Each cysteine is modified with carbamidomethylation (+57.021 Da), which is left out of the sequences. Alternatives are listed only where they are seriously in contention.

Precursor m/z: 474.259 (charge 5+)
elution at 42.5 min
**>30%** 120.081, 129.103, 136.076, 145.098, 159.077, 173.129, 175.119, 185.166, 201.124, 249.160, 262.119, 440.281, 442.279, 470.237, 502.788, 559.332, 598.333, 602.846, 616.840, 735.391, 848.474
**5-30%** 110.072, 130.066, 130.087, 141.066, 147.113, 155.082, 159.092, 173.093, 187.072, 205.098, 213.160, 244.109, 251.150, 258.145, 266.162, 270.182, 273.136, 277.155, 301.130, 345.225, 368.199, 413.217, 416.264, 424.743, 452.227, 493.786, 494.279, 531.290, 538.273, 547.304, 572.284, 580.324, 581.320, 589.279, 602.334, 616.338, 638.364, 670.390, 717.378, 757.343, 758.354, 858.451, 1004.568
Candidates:
* ATNWAKFTATASLGVIHKGHEK	high
Mods: none
Explained intensity: 59%
From protein: 26S proteasome non-ATPase regulatory subunit 1 (PSMD1, Q99460)
Location: 396-417
Taxon: Homo sapiens
Measured neutral mass: 2366.259 Da
Order not shown by the fragments: A1-T2, N3-T10, G14-V15, H20-E21
Peak annotations: 110.072 is Imm-H; 120.081 is Imm-F; 129.103 is y1-H2O; 130.087 is y1-NH3; 141.066 is int. AS-H2O; 145.098 is a2; 147.113 is y1; 155.082 is b2-H2O; 159.077 is int. AS; 159.092 is Imm-W; 173.093 is b2; 173.129 is int. SL-CO; 185.166 is int. VI-CO; 201.124 is int. SL; 213.160 is int. VI; 251.150 is int. IH; 258.145 is y2-H2O; 266.162 is int. HK; 270.182 is int. LGV; 273.136 is int. NW-CO; 301.130 is int. NW; 368.199 is y6++; 413.217 is y3; 424.743 is y7++; 452.227 is y4-H2O; 470.237 is y4; 493.786 is y9-H2O++; 494.279 is y9-NH3++; 502.788 is y9++; 559.332 is y10++; 580.324 is y5-H2O; 598.333 is y5; 602.846 is y11++; 638.364 is y12++; 717.378 is y6-H2O; 735.391 is y6; 848.474 is y7; 1004.568 is y9

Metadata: The origin of the sample is Homo sapiens. For digestion, trypsin was used. Note that fragmentation was by HCD.